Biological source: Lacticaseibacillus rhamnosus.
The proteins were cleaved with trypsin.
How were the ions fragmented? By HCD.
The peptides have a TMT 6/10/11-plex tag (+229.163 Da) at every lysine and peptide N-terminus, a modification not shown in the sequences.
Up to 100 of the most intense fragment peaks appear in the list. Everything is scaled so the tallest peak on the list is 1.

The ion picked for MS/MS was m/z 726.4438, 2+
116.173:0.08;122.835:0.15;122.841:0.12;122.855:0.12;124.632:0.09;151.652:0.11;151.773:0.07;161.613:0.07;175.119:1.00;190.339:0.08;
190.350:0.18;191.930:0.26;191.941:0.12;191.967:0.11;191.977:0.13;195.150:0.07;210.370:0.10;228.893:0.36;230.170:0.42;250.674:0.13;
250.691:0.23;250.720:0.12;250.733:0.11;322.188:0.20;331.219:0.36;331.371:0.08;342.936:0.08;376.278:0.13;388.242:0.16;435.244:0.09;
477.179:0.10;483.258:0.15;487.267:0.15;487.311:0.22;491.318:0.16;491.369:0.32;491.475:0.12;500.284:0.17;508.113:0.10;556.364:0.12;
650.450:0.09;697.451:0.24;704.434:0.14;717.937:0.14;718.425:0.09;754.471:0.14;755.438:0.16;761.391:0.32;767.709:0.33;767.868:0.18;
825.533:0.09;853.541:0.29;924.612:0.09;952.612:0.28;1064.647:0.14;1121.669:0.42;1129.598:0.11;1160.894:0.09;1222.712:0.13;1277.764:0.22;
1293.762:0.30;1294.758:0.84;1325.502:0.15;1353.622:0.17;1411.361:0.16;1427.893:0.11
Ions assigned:
175.119 y1
500.284 y4
755.438 y7
1064.647 y10
1121.669 y11
331.219 b1
388.242 b2
697.451 b5
754.471 b6
853.541 b7
952.612 b8
1277.764 b11
483.258 y4-NH3
924.612 a8
717.937 parent-NH3++
230.170 tag ion
First choice: TGPVIGVVPLDR, almost certain
PTMs: only the fixed ones
Elemental formula: C63[13C]4H115N16[15N]O18
Calculated monoisotopic mass: 1450.8711 Da
Explained intensity: 36%
Bonds covered: 7 of 11
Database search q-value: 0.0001
Protein match: Cys-tRNA(Pro)/Cys-tRNA(Cys) deacylase (ybaK, A0A0E3D3U3)
Residues: 62-73
Order not shown by the fragments: P3-I5, P9-D11